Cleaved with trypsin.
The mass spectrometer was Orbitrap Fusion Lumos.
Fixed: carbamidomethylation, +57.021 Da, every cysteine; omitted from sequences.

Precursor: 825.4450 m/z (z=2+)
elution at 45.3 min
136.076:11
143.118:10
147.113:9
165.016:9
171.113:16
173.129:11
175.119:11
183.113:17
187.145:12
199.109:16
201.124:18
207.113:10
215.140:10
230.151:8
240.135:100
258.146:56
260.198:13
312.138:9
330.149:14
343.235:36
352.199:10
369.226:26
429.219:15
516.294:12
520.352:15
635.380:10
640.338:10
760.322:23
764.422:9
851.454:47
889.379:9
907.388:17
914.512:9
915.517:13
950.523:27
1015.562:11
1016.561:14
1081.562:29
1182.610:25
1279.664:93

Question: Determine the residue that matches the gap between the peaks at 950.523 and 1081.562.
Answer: The peaks are 131.039 apart, matching methionine (M) with residue mass 131.040.

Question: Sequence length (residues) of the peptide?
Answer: Peptide length = 15 residues.

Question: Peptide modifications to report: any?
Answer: No, there is none to report.

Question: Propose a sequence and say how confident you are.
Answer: LSGLPTMVSEDFILK (confident, 99%)

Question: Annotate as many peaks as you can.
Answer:
143.118 → internal GL-CO
147.113 → y1+
171.113 → internal GL
173.129 → a2+
183.113 → b2-H2O+
199.109 → internal PT
201.124 → b2+
230.151 → a3+
240.135 → b3-H2O+
258.146 → b3+
260.198 → y2+
312.138 → internal PTM-H2O
330.149 → internal PTM
429.219 → internal PTMV
520.352 → y4+
635.380 → y5+
640.338 → y11++
764.422 → y6+
851.454 → y7+
950.523 → y8+
1081.562 → y9+
1182.610 → y10+
1279.664 → y11+